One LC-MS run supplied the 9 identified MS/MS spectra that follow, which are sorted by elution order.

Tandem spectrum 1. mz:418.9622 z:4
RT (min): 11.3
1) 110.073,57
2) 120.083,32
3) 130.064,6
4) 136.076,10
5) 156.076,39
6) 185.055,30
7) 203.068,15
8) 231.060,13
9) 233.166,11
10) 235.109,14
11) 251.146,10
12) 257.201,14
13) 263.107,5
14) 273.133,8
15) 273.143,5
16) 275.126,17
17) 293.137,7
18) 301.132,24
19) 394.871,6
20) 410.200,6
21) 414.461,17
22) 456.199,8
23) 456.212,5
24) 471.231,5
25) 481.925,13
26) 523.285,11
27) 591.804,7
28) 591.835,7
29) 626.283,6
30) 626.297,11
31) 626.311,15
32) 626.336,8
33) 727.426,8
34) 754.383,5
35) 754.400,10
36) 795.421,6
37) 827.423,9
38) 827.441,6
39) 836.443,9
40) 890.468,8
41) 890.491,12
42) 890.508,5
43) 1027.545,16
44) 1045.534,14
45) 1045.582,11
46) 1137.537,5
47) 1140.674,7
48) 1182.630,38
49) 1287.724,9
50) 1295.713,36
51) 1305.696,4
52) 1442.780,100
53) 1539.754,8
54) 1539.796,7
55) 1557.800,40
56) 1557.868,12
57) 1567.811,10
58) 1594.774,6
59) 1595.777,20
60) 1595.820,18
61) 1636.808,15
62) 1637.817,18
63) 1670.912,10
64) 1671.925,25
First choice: DDFLHYKKGIYHH
Assignment confidence: very high, 99%
Competing matches: nothing close
Modifications: none | Monoisotopic mass: 1671.8158 Da | Precursor error: +2.3 ppm | From protein: Dipeptidyl peptidase 1 (CTSC, P53634) | Neutral mass: 1671.820 Da
Peak identities: 156.076: y1, 293.137: y2, 456.199: y3, 626.311: y5, 754.400: y6, 1045.534: y8, 523.285: y8 2+, 1182.630: y9, 591.804: y9 2+, 394.871: y9 3+, 1295.713: y10, 1442.780: y11, 1557.800: y12, 231.060: b2, 275.126: y2-H2O, 1539.796: y12-H2O, 203.068: a2, 414.461: precursor-H2O 4+, 235.109: int. DF-CO, 251.146: int. LH, 257.201: int. KK, 263.107: int. DF, 273.133: int. HY-CO, 301.132: int. HY, 471.231: int. GIYH, 110.073: Imm-H, 120.083: Imm-F, 136.076: Imm-Y

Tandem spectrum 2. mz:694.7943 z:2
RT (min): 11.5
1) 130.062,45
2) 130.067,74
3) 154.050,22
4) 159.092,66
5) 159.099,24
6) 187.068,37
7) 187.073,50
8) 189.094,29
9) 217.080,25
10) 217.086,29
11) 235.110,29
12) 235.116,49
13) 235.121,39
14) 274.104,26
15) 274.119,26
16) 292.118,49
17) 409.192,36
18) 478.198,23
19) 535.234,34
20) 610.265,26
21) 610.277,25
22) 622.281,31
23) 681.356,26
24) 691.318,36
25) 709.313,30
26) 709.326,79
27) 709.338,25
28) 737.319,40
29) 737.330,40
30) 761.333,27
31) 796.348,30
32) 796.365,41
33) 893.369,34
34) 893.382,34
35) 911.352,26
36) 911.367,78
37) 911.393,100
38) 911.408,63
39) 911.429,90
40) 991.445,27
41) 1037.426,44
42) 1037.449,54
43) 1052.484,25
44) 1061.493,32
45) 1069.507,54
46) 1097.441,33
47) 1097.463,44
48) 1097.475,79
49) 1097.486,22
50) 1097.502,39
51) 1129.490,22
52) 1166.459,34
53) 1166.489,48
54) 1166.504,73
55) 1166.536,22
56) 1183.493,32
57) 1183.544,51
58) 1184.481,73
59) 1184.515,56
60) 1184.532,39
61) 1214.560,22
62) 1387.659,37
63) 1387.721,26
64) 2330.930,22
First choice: SSPHSNVSDWSEG
Assignment confidence: very high, 99%
Competing matches: nothing close
Modifications: none | Monoisotopic mass: 1387.5640 Da | Precursor error: +7.2 ppm | From protein: Neurogenic locus notch homolog protein 1 (NOTCH1, P46531) | Neutral mass: 1387.574 Da
Peak identities: 292.118: y3, 478.198: y4, 893.369: y8, 409.192: b4, 610.265: b6, 709.326: b7, 796.365: b8, 911.393: b9, 1097.463: b10, 1184.481: b11, 187.073: y2-H2O, 274.104: y3-H2O, 761.333: y7-H2O, 691.318: b7-H2O, 893.382: b9-H2O, 1166.489: b11-H2O, 159.092: Imm-W

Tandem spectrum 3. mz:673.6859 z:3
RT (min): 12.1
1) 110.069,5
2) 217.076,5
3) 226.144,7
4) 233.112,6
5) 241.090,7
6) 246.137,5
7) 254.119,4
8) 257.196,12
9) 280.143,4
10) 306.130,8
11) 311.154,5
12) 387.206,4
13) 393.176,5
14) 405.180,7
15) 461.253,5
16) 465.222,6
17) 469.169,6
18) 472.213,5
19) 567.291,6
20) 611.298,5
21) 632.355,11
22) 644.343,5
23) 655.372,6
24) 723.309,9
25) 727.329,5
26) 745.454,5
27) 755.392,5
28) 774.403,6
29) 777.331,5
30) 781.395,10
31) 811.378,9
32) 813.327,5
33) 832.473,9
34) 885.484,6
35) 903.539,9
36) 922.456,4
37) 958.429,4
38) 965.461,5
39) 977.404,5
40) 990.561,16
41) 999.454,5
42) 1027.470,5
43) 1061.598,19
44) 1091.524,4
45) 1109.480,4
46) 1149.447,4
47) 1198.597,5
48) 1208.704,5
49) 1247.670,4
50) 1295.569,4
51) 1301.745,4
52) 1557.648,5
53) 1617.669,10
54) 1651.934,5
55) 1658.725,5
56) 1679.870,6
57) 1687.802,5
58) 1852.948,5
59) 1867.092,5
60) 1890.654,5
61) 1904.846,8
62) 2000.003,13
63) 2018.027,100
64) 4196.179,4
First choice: NPKDNNQFASASLDRTIK
Assignment confidence: very high, 99%
Competing matches: nothing close
Modifications: none | Monoisotopic mass: 2018.0181 Da | Precursor error: +8.8 ppm | From protein: Coatomer subunit beta' (COPB2, P35606) | Neutral mass: 2018.036 Da
Peak identities: 632.355: y5, 745.454: y6, 832.473: y7, 903.539: y8, 990.561: y9, 1061.598: y10, 1208.704: y11, 1679.870: y15, 811.378: b7, 958.429: b8, 1658.725: b15, 885.484: y8-H2O, 774.403: y14-NH3 2+, 472.213: int. KDNN

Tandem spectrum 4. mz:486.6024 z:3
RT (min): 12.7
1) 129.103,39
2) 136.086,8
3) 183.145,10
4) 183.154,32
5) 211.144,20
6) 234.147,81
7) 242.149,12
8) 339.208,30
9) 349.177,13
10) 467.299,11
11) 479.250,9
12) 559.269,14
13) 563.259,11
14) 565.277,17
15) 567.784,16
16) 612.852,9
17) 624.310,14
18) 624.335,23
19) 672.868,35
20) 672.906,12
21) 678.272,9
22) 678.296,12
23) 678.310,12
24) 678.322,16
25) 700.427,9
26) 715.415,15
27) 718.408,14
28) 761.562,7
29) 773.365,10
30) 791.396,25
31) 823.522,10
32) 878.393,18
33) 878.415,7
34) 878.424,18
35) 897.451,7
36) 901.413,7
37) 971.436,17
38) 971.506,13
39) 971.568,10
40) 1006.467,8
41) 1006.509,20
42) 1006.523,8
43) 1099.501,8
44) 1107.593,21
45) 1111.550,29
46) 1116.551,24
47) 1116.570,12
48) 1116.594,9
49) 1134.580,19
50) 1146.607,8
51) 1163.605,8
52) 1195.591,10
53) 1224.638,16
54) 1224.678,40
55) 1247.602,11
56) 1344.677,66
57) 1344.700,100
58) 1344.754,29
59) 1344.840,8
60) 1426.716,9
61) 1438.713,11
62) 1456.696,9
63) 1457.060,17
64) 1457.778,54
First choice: LPIQKSIDDVDSK
Assignment confidence: very high, 99%
Competing matches: nothing close
Modifications: none | Monoisotopic mass: 1456.7773 Da | Precursor error: +5.5 ppm | From protein: Phospholipase D1 (PLD1, Q13393) | Neutral mass: 1456.785 Da
Peak identities: 234.147: y2, 349.177: y3, 563.259: y5, 678.296: y6, 791.396: y7, 878.415: y8, 1006.509: y9, 1134.580: y10, 567.784: y10 2+, 1247.602: y11, 624.335: y11 2+, 1344.700: y12, 672.868: y12 2+, 211.144: b2, 1224.638: b11, 129.103: y1-H2O, 773.365: y7-H2O, 1116.551: y10-H2O, 559.269: y10-NH3 2+, 183.145: a2, 1457.778: precursor, 339.208: int. PIQ, 467.299: int. PIQK

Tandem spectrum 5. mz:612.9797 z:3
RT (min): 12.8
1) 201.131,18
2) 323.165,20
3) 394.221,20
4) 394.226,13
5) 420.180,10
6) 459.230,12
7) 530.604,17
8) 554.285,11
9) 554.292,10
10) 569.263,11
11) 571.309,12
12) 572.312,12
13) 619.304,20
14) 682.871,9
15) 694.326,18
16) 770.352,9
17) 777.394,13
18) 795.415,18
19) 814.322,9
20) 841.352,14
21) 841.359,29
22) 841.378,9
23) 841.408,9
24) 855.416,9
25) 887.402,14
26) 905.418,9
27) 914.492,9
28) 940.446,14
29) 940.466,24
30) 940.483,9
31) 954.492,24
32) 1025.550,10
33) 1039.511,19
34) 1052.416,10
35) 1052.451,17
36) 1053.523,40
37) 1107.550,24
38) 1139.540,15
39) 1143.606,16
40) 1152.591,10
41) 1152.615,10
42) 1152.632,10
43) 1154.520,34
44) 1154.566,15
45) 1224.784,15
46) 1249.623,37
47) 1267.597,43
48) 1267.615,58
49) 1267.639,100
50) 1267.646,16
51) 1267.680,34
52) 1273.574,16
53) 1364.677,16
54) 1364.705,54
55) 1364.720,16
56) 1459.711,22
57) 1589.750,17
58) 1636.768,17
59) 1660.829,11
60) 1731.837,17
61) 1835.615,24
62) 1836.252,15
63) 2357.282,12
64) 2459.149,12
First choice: IPGDRESQAVVDPPQAAS
Assignment confidence: high, 90%
Competing matches: nothing close
Modifications: none | Monoisotopic mass: 1835.9014 Da | Precursor error: +8.7 ppm | From protein: UV excision repair protein RAD23 homolog B (RAD23B, P54727) | Neutral mass: 1835.917 Da
Peak identities: 954.492: b9, 1053.523: b10, 1152.591: b11, 1267.639: b12, 1364.677: b13, 682.871: b13 2+, 1589.750: b15, 795.415: b15 2+, 1660.829: b16, 1731.837: b17, 1249.623: b12-H2O, 1025.550: a10

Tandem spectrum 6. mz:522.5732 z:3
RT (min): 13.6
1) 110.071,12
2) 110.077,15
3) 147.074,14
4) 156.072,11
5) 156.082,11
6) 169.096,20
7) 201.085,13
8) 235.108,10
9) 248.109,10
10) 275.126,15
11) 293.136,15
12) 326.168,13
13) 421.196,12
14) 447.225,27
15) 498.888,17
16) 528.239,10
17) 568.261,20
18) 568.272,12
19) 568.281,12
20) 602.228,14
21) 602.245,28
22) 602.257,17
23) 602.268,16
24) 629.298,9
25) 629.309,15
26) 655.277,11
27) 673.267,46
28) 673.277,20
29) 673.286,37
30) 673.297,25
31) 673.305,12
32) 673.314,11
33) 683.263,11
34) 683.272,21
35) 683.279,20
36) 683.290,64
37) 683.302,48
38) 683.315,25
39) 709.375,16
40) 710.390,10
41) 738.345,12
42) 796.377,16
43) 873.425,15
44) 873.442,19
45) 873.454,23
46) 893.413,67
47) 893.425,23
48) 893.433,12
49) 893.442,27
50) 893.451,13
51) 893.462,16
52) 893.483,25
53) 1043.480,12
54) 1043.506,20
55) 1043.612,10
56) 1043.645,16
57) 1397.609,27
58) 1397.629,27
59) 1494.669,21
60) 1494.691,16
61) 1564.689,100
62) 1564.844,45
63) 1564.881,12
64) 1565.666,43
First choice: APASGSSDPLDFQHH
Assignment confidence: very high, 99%
Competing matches: nothing close
Modifications: none | Monoisotopic mass: 1564.6906 Da | Precursor error: +4.6 ppm | From protein: Probable carboxypeptidase X1 (CPXM1, Q96SM3) | Neutral mass: 1564.698 Da
Peak identities: 293.136: y2, 147.074: y2 2+, 421.196: y3, 568.261: y4, 683.290: y5, 796.377: y6, 893.425: y7, 447.225: y7 2+, 1397.609: y13, 1494.669: y14, 498.888: y14 3+, 169.096: b2, 673.277: b8, 275.126: y2-H2O, 655.277: b8-H2O, 326.168: int. DPL, 110.071: Imm-H

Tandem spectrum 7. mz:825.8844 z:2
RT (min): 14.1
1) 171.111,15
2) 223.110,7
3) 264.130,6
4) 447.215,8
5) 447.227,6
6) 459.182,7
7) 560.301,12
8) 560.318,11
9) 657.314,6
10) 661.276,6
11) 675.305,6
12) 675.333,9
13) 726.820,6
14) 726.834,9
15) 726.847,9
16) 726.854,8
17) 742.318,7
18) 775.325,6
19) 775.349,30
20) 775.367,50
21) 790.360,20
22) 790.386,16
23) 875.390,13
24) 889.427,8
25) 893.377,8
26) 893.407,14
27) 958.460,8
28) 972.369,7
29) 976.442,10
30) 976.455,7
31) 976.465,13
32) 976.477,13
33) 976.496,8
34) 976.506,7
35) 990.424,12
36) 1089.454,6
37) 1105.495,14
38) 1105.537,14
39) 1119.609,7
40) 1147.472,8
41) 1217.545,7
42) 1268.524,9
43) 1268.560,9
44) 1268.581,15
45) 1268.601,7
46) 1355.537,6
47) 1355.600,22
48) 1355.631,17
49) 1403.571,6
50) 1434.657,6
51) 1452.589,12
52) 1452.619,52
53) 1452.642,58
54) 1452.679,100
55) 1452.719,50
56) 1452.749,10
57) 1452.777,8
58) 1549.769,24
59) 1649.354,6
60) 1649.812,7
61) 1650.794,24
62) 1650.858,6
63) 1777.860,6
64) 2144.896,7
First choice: TPPSYESVDDINADK
Assignment confidence: very high, 99%
Competing matches: nothing close
Modifications: none | Monoisotopic mass: 1649.7421 Da | Precursor error: +7.4 ppm | From protein: IST1 homolog (IST1, P53990) | Neutral mass: 1649.754 Da
Peak identities: 447.215: y4, 560.301: y5, 675.333: y6, 790.360: y7, 889.427: y8, 976.455: y9, 1105.495: y10, 1268.560: y11, 1355.600: y12, 1452.642: y13, 726.834: y13 2+, 775.349: y14 2+, 675.305: b6, 976.442: b9, 958.460: y9-H2O, 1434.657: y13-H2O, 171.111: a2, 661.276: int. PPSYES

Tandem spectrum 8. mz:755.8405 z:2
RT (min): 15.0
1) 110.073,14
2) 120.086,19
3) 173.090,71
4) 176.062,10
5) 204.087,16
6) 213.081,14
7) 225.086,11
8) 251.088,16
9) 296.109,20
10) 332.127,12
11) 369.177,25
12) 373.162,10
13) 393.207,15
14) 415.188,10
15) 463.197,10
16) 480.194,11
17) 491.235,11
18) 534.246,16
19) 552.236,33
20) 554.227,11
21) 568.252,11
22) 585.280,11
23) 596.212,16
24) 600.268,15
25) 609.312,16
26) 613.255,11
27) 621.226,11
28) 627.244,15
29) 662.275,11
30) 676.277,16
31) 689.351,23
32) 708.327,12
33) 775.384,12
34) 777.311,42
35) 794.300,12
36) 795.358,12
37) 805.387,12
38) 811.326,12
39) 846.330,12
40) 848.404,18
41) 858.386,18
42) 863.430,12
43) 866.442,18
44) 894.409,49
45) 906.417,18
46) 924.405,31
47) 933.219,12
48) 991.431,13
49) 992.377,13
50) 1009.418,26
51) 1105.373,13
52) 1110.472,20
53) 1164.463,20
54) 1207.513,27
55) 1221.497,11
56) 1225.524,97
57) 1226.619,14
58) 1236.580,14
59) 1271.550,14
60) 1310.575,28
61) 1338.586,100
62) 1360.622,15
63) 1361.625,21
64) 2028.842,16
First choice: EGDIHENVDTDLPG
Assignment confidence: very high, 99%
Competing matches: nothing close
Modifications: none | Monoisotopic mass: 1509.6583 Da | Precursor error: +5.4 ppm | From protein: Jupiter microtubule associated homolog 1 (JPT1, Q9UK76) | Neutral mass: 1509.666 Da
Peak identities: 173.090: y2, 415.188: b4, 552.236: b5, 795.358: b7, 894.409: b8, 1009.418: b9, 1110.472: b10, 1225.524: b11, 613.255: b11 2+, 1338.586: b12, 534.246: b5-H2O, 777.311: b7-H2O, 991.431: b9-H2O, 992.377: b9-NH3, 1207.513: b11-H2O, 1310.575: a12, 110.073: Imm-H

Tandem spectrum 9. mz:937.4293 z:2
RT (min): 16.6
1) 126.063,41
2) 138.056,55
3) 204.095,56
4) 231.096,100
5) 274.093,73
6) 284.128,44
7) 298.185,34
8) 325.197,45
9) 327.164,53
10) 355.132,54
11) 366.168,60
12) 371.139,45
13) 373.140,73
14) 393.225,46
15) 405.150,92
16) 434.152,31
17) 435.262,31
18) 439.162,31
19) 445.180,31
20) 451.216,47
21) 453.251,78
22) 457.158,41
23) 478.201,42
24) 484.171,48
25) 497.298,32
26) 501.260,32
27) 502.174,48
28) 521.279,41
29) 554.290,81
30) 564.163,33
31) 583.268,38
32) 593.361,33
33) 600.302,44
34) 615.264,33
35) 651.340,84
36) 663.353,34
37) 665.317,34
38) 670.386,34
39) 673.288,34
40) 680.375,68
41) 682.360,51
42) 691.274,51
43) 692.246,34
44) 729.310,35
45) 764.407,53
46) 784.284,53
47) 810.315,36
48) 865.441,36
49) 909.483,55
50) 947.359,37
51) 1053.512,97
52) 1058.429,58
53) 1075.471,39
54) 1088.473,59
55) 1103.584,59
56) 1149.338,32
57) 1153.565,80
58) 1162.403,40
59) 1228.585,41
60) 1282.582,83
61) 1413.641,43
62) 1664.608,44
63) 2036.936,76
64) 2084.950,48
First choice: TQPQVQVQDEEITEDD
Assignment confidence: high, 90%
Competing matches: nothing close
Modifications: none | Monoisotopic mass: 1872.8225 Da | Precursor error: +11.5 ppm | From protein: Syntaxin-7 (STX7, O15400) | Neutral mass: 1872.844 Da
Peak identities: 327.164: b3, 554.290: b5, 682.360: b6, 909.483: b8, 1153.565: b10, 1282.582: b11, 947.359: y8-H2O, 665.317: b6-NH3, 764.407: b7-NH3

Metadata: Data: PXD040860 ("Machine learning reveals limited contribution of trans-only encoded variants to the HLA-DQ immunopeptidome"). The biological source of the sample is Homo sapiens. Recorded for this sample: run type: fraction series; strain: IHW09063; material: HLA-homozygous B lymphoblastoid cells; medium: RPMI with 15% fetal bovine serum and sodium pyruvate; extract: HLA-DQ-bound peptides (SPVL3 antibody affinity eluate); fraction: RP-HPLC fraction 18. Prep note: protease digestion skipped. Recorded on TripleTOF 5600.